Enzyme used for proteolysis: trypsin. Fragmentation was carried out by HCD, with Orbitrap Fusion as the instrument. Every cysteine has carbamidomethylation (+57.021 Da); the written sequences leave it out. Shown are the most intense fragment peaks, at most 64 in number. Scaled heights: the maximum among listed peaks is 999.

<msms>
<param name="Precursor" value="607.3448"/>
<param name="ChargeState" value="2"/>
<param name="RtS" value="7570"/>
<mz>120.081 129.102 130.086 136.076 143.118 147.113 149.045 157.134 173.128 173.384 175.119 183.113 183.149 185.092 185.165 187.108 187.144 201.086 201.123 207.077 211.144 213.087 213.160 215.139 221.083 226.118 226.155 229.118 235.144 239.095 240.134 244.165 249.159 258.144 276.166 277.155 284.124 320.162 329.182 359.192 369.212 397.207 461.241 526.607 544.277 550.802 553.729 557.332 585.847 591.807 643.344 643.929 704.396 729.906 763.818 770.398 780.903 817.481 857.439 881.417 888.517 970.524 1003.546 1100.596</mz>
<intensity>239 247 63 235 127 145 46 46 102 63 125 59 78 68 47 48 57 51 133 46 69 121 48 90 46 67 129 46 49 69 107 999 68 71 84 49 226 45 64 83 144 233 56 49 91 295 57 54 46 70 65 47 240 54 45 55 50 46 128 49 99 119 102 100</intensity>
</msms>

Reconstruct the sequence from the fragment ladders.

The neutral mass calculated from the precursor m/z 607.3448 and charge 2+ is 1212.675 Da.

Take water plus a proton (19.018) as the start and read the y series from the C-terminus:
y1 147.113: +128.095 = K
y2 244.165: +97.052 = P
y3 359.192: +115.027 = D
y5 557.332: +198.140 = a mass that would fit V + V
y6 704.396: +147.064 = F
y7 817.481: +113.085 = L/I
y8 888.517: +71.036 = A
Delta (MH+ - last y): 325.17 = a stretch of undetermined residues

With a proton (1.007) as the starting point, the b ladder from the N-terminus reads:
b? 397.207: +396.200 = a stretch of undetermined residues
b? 970.524: +573.317 = a stretch of undetermined residues
How far from the last b ion to MH+ minus water? 225.15 = possibly K + P (order not shown)

Reading, N- to C-terminus: {325.17}ALF{198.140}DPK (unresolved stretches are given as masses). Read L as L or I.

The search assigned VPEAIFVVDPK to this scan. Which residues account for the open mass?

325.17 = VPE (calculated 325.164)
198.140 = VV (calculated 198.137)
Calculated mass 1212.675 Da; observed 1212.675 Da.

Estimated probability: 99%
Marked peaks: {"147.11": "y1", "244.17": "y2", "359.19": "y3", "557.33": "y5", "704.40": "y6", "817.48": "y7", "888.52": "y8", "397.21": "b4", "970.52": "b9", "129.10": "y1-H2O", "130.09": "y1-NH3", "226.16": "y2-H2O", "369.21": "a4", "461.24": "internal-EAIF", "120.08": "imm. F"}